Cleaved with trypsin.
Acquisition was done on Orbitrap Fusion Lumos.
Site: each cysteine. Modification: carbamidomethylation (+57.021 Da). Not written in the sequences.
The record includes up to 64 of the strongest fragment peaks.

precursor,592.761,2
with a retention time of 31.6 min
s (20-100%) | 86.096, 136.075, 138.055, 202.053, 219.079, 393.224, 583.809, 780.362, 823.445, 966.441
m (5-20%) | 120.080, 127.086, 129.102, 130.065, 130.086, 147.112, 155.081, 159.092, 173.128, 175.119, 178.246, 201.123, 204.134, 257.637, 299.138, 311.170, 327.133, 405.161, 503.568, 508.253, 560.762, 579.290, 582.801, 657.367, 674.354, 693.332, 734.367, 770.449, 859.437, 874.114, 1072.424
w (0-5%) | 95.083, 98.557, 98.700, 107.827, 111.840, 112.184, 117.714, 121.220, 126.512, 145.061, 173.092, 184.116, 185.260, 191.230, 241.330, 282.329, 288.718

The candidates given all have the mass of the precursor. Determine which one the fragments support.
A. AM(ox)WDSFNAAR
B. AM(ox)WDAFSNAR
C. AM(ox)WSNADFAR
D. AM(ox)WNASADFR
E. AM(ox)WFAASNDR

Answer C: AM(ox)WSNADFAR. Matched ions (b and y): 5 for A, 5 for B, 9 for C, 6 for D and 5 for E.

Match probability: 99%
Fragment matches:
y1 175.119
y3 393.224
y4 508.253
y5 579.290
y6 693.332
y7 780.362
y8 966.441
b2 219.079
b3 405.161
b2-CH4SO 155.081
prec-CH4SO 2+ 560.762
immonium F 120.080
immonium W 159.092